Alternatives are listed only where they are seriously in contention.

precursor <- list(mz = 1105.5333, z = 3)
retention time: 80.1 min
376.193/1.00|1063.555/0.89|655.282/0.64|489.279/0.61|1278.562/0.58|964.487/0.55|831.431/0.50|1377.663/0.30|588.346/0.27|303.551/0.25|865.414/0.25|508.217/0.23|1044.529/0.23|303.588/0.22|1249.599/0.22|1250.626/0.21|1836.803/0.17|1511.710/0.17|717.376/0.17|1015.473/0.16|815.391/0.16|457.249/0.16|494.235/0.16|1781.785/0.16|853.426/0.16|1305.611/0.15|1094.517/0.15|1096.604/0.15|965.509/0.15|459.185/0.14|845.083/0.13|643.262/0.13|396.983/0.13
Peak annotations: y3 +SNR (376.193); y4 +I (489.279); y5 +V (588.346); y6 +E (717.376); y7 +N (831.431); y9 +NV (1044.529); y11 +NM[+15.9949] (1305.611); b4 (508.217); b5 +F (655.282); b7 +PL (865.414); b8 +V (964.487); b9 +V (1063.555)
Best match: [+27.9949]-LNDHFPLVVWQTGSGTQTNM[+15.9949]NVNEVISNR (40%)

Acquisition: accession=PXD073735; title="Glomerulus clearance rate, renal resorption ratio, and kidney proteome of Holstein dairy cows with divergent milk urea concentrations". The biological material was derived from Bos taurus. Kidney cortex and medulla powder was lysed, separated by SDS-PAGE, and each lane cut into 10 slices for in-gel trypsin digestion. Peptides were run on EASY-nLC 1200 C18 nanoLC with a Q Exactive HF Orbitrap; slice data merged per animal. Sample conditions: strain: German Holstein; material: kidney cortex and medulla; medium: total mixed ration, 15% crude protein. Proteins were subjected to digestion with trypsin. Tandem mass spectra were obtained on Q Exactive HF.